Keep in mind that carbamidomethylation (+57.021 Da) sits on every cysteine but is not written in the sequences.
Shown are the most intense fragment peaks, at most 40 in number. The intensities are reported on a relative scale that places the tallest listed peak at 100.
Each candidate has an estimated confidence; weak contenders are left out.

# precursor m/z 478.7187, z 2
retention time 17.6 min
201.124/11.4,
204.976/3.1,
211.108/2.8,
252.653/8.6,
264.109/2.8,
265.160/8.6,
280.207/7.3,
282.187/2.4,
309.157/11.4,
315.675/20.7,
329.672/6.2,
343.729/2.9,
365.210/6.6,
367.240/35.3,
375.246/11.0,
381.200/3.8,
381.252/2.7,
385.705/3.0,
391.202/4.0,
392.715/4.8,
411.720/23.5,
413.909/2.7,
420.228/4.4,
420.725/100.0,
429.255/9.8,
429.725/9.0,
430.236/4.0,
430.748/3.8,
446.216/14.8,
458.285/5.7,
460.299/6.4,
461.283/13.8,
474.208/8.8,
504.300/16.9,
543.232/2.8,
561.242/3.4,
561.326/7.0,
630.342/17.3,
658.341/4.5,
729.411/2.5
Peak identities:
280.21	y(2)
367.24	y(3)
504.30	y(4)
252.65	y(4)++
561.33	y(5)
630.34	y(6)-H3PO4
315.68	y(6)-H3PO4++
729.41	y(7)-H3PO4
365.21	y(7)-H3PO4++
211.11	b(2)-H2O
201.12	a(2)
Best candidate: EVS(+79.97)GHSVR(+6.02)
Confidence in the match: 0.99
Modifications: phosphorylation on S3 and a heavy SILAC label on R8
Precursor error: +0.9 ppm
Matched intensity: 32%
Bond coverage: 4 of 7
Protein's organism: Homo sapiens

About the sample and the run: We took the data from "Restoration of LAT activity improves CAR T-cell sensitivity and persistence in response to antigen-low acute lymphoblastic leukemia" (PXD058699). The material is from Homo sapiens. Digest: trypsin. Run on Q Exactive HF-X, fragmented with HCD.